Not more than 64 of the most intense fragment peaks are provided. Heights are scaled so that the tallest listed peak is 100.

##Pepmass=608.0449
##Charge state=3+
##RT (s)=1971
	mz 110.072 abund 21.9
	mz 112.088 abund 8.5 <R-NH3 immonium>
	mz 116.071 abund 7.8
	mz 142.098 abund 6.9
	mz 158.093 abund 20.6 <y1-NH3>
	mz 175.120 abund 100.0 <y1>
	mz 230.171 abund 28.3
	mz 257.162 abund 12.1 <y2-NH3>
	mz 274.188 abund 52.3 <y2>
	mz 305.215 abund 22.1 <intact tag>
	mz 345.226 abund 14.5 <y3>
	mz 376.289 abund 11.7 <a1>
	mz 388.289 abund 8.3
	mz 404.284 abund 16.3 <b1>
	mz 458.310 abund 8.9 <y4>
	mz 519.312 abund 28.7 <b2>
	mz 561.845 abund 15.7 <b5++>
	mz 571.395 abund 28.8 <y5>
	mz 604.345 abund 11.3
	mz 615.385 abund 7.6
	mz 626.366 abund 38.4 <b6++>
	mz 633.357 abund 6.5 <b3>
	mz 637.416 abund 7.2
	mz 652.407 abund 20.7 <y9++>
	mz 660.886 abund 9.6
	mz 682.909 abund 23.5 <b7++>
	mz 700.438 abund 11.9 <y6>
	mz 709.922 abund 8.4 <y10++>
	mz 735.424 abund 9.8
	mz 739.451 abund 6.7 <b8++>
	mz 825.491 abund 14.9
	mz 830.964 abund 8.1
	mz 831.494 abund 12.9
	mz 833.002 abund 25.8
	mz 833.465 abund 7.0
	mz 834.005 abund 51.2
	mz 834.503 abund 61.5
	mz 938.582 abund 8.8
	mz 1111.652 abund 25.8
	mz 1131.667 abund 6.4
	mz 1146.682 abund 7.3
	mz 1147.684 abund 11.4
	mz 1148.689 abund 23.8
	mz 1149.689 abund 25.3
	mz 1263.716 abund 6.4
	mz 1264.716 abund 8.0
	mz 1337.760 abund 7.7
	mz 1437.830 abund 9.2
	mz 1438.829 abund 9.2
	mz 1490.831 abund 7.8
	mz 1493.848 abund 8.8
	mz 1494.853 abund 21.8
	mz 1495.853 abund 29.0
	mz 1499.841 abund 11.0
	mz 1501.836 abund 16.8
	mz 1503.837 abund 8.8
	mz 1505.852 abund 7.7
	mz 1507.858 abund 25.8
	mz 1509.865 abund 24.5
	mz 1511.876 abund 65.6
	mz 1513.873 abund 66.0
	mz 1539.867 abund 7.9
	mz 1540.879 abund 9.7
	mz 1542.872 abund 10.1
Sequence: [TMTpro]-VDNGK[TMTpro]ELIAVR (confident)
Modifications: a TMTpro tag on the N-terminus and a TMTpro tag on K5
Calculated mass: 1821.0969 Da
Error: +8.7 ppm
Share of listed intensity explained: 37%
Bonds covered: 9 of 10
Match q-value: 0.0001
Protein match: Fatty acid-binding protein, intestinal (Fabp2, P55050)
Location: 97-107

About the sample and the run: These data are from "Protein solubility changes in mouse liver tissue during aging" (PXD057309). Sample species: Mus musculus. Conditions of this sample: run type: fraction series; material: liver; fraction: 48. The proteins underwent trypsin digestion. Acquired on Orbitrap Exploris 480 with HCD.